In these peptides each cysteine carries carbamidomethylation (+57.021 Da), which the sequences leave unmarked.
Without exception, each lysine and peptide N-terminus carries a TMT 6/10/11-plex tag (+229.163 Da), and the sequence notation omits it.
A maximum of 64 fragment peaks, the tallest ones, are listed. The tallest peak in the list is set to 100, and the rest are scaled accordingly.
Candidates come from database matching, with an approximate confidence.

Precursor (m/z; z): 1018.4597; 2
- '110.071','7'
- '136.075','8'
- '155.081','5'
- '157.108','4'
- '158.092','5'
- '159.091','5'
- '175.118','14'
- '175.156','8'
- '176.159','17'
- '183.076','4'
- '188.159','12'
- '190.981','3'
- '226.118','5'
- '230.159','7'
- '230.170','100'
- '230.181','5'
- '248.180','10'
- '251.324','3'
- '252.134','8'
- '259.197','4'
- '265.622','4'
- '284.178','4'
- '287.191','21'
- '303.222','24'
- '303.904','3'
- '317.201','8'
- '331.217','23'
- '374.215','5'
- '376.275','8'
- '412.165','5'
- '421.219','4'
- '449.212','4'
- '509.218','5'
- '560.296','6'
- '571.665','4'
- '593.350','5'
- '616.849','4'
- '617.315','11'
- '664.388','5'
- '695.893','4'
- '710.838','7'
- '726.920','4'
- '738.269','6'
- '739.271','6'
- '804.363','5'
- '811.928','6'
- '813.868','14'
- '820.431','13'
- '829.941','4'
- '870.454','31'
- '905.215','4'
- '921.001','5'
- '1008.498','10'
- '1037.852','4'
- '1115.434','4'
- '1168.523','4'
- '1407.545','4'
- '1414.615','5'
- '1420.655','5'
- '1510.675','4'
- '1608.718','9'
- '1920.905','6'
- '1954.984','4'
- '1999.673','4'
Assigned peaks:
y1: 175.118
y3: 374.215
y4: 560.296
y5: 617.315
y8: 870.454
b1: 331.217
y1-H2O: 157.108
y1-NH3: 158.092
y14-H3PO4: 1510.675
y15-H3PO4^2: 804.363
a1: 303.222
int(PPG): 252.134
int(PGPC): 412.165
int(PPGPC): 509.218
W immonium: 159.091
whole tag: 230.170
Top candidate: TPPGPCCS(ph)PGVGWAQR [90%]
Mods: phosphorylation on S8; Error: +2.0 ppm; Explained intensity: 45%; Bonds covered: 6 of 15; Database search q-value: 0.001; Taxon: Homo sapiens; Observed mass: 2034.905 Da; Stretches of unproven order: P2-S8, P9-V11, A14-Q15

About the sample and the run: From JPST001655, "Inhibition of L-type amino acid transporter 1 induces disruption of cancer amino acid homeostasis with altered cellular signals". The sample was sourced from Homo sapiens. Sample details: material: biliary tract cancer cells; strain: KKU-213; time: 30 min; extract: Fe(III)-IMAC phosphopeptide enrichment. Protease used: trypsin. Instrument used: Q Exactive.